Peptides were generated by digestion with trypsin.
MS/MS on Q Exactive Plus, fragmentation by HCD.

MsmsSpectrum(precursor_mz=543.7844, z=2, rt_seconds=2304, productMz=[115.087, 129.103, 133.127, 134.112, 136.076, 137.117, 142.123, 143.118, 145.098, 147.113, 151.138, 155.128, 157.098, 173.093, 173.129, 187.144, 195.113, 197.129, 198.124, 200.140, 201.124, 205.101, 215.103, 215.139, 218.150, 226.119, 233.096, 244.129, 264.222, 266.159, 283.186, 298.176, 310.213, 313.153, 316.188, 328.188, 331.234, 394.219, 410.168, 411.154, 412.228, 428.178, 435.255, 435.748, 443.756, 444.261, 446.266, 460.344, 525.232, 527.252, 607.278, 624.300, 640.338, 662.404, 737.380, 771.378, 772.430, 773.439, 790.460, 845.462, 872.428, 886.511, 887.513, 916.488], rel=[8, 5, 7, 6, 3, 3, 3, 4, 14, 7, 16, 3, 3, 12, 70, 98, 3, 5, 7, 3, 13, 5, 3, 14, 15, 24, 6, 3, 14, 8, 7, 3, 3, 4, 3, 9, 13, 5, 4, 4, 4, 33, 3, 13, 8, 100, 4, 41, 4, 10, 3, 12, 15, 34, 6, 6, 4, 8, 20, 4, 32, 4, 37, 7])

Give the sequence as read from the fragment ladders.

With a charge of 2+, the precursor at m/z 543.7844 amounts to 1085.554 Da as a neutral molecule.

The y series goes from the C-terminus, and its starting value is water plus a proton (19.018):
y1 155.128: +136.110 = K(+8.01)
y2 283.186: +128.058 = Q
y3 412.228: +129.042 = E
y4 527.252: +115.024 = D
y5 640.338: +113.086 = L/I
y6 771.378: +131.040 = M
y7 872.428: +101.050 = T
Last y ion to whole peptide (MH+): 214.13 = tentatively L/I + T, order unknown

Reading from the N-terminal end, the b series starts at a proton (1.007):
b2 215.139: +214.132 = tentatively L/I + T, order unknown
b3 316.188: +101.049 = T

Result: [214.132 Da]TMLDEQK(+8), incomplete where a mass is shown. Each L may be isoleucine.

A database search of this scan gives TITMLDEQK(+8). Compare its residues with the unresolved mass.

Gap 214.132 -> TI (214.132)
Calculated mass 1085.552 Da; observed 1085.554 Da.

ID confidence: confident
Fragment matches:
| m/z | ion |
|---|---|
| 187.144 | a2 |
| 872.428 | y7 |
| 640.338 | y5 |
| 215.139 | b2 |
| 527.252 | y4 |
| 266.159 | y2-NH3 |
| 283.186 | y2 |
| 771.378 | y6 |
| 197.129 | b2-H2O |
| 394.219 | y3-H2O |
| 412.228 | y3 |
| 137.117 | y1-H2O |
| 155.128 | y1 |
| 298.176 | b3-H2O |
| 316.188 | b3 |